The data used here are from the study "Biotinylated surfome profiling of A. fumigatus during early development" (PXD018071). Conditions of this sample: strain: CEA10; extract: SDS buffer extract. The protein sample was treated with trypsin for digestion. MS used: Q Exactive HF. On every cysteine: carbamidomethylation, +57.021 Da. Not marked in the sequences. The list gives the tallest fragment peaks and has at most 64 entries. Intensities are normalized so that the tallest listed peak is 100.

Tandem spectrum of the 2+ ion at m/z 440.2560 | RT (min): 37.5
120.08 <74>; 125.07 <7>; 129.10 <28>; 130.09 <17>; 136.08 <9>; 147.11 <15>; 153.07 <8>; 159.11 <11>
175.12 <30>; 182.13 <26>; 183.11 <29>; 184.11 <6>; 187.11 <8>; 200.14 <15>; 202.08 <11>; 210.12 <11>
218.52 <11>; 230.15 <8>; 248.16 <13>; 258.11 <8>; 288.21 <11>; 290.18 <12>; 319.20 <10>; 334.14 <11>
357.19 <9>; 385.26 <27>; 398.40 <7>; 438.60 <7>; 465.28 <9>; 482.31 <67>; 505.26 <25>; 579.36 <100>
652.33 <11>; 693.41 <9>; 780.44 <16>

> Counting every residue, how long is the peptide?
Residues: 8.

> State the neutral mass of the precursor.
The neutral mass is 878.497 Da, from (m/z − 1.00728) × 2.

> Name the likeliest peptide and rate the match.
VSNPPPLR [99%]

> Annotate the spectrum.
a2 159.11 | y1 175.12 | b2 187.11 | internal-SN 202.08 | y2 288.21 | y5²⁺ 290.18 | y3 385.26 | y4-NH3 465.28 | y4 482.31 | y5 579.36 | y6 693.41 | y7 780.44

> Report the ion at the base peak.
Peak m/z 579.36 -> y5: the last 5 residues (PPPLR), charge 1+.

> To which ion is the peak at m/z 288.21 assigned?
m/z 288.21 is identified as y2, representing the last 2 residues (LR), charge 1+.

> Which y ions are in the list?
y1, y2, y3, y4, y5, y6 and y7.

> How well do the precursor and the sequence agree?
m/z calculated: 440.2560. Resulting error: +0.1 ppm.